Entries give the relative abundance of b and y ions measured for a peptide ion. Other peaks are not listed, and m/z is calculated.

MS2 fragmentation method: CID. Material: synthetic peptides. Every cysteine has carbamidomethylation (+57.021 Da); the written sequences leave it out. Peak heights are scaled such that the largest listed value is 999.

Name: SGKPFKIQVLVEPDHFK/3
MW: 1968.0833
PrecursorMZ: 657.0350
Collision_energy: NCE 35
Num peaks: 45
216.124 4 y3++
259.142 3 b5++
273.156 38 b3
294.181 40 y2
322.164 9 y5++
323.190 7 b6++
370.208 13 b4
379.732 16 b7++
386.685 16 y6++
431.240 84 y3
436.219 23 y7++
443.761 19 b8++
492.761 13 y8++
493.295 67 b9++
517.277 31 b5
542.295 34 y9++
546.267 38 y4
549.837 126 b10++
599.371 151 b11++
606.325 44 y10++
643.320 264 y5
645.372 276 b6
662.867 5 y11++
663.893 48 b12++
712.419 14 b13++
726.914 36 y12++
758.456 63 b7
769.932 82 b14++
772.362 185 y6
800.448 44 y13++
838.462 89 b15++
848.975 999 y14++
871.431 290 y7
886.515 48 b8
911.996 105 b16++
941.533 8 y16++
984.515 119 y8
985.583 106 b9
1083.583 56 y9
1098.667 25 b10
1197.735 12 b11
1211.642 17 y10
1324.726 9 y11
1326.778 6 b12
1452.821 1 y12

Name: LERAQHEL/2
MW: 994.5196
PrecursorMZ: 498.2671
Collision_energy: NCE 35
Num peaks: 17
243.134 97 b2
261.145 16 y2
299.669 2 b5++
368.198 214 b6++
377.204 60 y6++
398.203 60 y3
399.235 20 b3
432.720 999 b7++
441.725 256 y7++
470.272 17 b4
526.262 2 y4
597.299 12 y5
598.331 85 b5
735.390 198 b6
753.400 17 y6
864.432 4 b7
882.443 6 y7

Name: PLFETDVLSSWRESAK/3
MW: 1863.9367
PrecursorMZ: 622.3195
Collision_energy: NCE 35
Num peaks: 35
211.144 34 b2
218.150 1 y2
305.182 5 y3
358.213 13 b3
432.222 3 y7++
434.225 3 y4
475.738 9 y8++
487.255 14 b4
581.814 72 y10++
588.303 5 b5
590.326 11 y5
639.328 13 y11++
689.852 88 y12++
703.330 17 b6
716.367 4 b12++
754.373 62 y13++
776.405 6 y6
780.888 10 b13++
802.398 11 b7
824.404 4 b14++
827.907 999 y14++
859.923 3 b15++
863.437 7 y7
884.449 180 y15++
915.482 4 b8
950.469 16 y8
1002.514 1 b9
1063.553 9 y9
1089.546 1 b10
1162.621 3 y10
1275.626 1 b11
1277.648 1 y11
1378.696 1 y12
1431.727 1 b12
1507.739 1 y13

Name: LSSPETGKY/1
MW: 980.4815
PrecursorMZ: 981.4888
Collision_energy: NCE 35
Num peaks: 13
288.155 3 b3
310.176 48 y2
367.198 48 y3
385.208 36 b4
468.245 286 y4
514.251 59 b5
597.288 156 y5
615.298 63 b6
672.320 77 b7
694.341 927 y6
781.373 441 y7
800.415 999 b8
868.405 70 y8

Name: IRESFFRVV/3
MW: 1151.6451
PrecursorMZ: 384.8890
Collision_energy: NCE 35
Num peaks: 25
118.086 12 y1
135.600 1 b2++
187.132 1 y3++
200.121 3 b3++
217.155 22 y2
243.637 41 b4++
260.666 252 y4++
270.192 22 b2
317.171 309 b5++
334.200 115 y5++
373.256 243 y3
377.716 8 y6++
390.706 18 b6++
399.235 46 b3
442.237 5 y7++
468.756 49 b7++
486.267 134 b4
518.290 254 b8++
520.288 999 y8++
520.324 999 y4
633.336 126 b5
667.393 38 y5
754.425 1 y6
780.404 1 b6
883.467 1 y7